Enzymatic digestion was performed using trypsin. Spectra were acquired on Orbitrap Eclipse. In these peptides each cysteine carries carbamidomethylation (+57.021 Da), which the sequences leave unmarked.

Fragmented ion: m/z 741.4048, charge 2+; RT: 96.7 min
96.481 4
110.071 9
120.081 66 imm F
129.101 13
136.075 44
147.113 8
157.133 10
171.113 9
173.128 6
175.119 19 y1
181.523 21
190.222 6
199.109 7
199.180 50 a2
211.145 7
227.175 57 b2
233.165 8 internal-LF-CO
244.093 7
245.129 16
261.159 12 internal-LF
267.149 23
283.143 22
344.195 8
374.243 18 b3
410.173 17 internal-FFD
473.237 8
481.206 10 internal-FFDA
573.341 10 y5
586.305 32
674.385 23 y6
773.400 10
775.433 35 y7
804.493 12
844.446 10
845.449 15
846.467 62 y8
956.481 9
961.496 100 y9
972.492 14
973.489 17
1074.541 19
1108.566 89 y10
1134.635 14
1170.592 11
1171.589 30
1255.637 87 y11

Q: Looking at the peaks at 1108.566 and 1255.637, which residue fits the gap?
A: A gap of 147.071 fits phenylalanine (F), residue mass 147.068.

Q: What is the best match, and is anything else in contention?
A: LLFFDATTGELVR
Confidence in the match: 99%

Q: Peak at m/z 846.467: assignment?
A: Peak at m/z 846.467, assigned y8: the last 8 residues (ATTGELVR), charge 1+.

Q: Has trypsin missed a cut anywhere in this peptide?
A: None were missed.

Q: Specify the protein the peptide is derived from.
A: WD domain, G-beta repeat-containing protein (TGME49_255870, A0A125YWZ7), residues 555 to 567.